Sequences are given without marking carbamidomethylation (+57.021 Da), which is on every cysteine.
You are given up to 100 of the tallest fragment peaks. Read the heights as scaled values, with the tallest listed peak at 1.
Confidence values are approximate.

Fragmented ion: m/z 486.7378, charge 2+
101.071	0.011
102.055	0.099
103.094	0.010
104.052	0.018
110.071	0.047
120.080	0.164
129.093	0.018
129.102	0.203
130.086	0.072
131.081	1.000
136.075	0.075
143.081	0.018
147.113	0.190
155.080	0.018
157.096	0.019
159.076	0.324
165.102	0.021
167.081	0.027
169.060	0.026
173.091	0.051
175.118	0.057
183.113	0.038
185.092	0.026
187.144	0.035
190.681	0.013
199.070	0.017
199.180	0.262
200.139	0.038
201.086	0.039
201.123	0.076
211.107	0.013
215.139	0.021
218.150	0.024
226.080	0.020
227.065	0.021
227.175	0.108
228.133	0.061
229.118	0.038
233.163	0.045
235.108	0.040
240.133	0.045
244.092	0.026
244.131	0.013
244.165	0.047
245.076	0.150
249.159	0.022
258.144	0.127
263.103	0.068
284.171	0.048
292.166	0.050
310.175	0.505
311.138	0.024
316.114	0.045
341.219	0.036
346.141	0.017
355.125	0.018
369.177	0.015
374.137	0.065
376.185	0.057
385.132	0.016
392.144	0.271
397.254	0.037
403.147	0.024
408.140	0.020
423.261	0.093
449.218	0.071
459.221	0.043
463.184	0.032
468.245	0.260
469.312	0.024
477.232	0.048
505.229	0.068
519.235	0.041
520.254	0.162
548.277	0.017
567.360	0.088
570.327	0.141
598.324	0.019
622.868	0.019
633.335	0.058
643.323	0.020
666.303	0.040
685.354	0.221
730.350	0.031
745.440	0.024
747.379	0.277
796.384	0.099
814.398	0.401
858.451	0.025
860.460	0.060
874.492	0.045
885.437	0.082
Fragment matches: 102.055: imm. E; 120.080: imm. F; 129.102: y1-H2O; 130.086: y1-NH3; 131.081: a2; 136.075: imm. Y; 147.113: y1; 159.076: b2; 173.091: int(AE-CO); 201.086: int(AE); 227.065: int(ED-H2O); 235.108: int(DF-CO); 245.076: int(ED); 263.103: int(DF); 292.166: y2-H2O; 310.175: y2; 316.114: int(AED); 374.137: int(EDF-H2O); 376.185: int(DFI); 385.132: b4-H2O; 392.144: int(EDF); 403.147: b4; 423.261: y3; 463.184: int(AEDF); 505.229: int(EDFI); 570.327: y4; 685.354: y5; 796.384: y6-H2O; 814.398: y6; 885.437: y7
Proposed sequence: SAEDFIYK (prob. 0.99)
Modifications: none
Theoretical neutral mass: 971.4600 Da
Precursor mass error: +1.1 ppm
Bonds covered: 7 of 7
Precursor neutral mass: 971.461 Da
Residues whose order the peaks leave open: none

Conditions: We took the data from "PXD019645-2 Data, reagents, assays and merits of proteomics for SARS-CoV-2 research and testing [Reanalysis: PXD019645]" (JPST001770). The peptides result from digestion with trypsin. The instrument was Orbitrap Fusion Lumos.